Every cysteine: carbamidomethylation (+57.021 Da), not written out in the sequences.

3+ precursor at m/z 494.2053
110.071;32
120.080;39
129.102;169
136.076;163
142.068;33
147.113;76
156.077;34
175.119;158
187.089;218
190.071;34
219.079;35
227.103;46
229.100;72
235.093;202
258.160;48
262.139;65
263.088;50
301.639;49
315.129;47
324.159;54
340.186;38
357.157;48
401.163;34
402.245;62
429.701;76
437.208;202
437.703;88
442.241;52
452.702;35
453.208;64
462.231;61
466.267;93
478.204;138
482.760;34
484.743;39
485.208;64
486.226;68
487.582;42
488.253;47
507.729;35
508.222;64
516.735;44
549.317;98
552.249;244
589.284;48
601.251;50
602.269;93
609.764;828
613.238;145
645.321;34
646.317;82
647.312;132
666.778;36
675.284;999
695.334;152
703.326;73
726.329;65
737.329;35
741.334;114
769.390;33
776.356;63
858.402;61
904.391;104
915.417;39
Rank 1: MMDAQYKCYDR
Posterior probability: 0.99
Elemental formula: C61H93N17O20S3 | Calculated monoisotopic mass: 1479.5945 Da | Intensity explained: 51% | Bond coverage: 9 of 10 | Observed mass: 1479.594 Da | Order taken from the database: Y9-D10
Peak identities: 175.119 = y1; 453.208 = y3; 613.238 = y4; 741.334 = y5; 904.391 = y6; 452.702 = y6++; 516.735 = y7++; 552.249 = y8++; 609.764 = y9++; 675.284 = y10++; 263.088 = b2; 507.729 = y7-H2O++; 508.222 = y7-NH3++; 601.251 = y9-NH3++; 235.093 = a2; 315.129 = internal DAQ; 136.076 = imm(Y)

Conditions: The sample: run type: standard. Fragmented using HCD. The sample consists of synthetic peptides.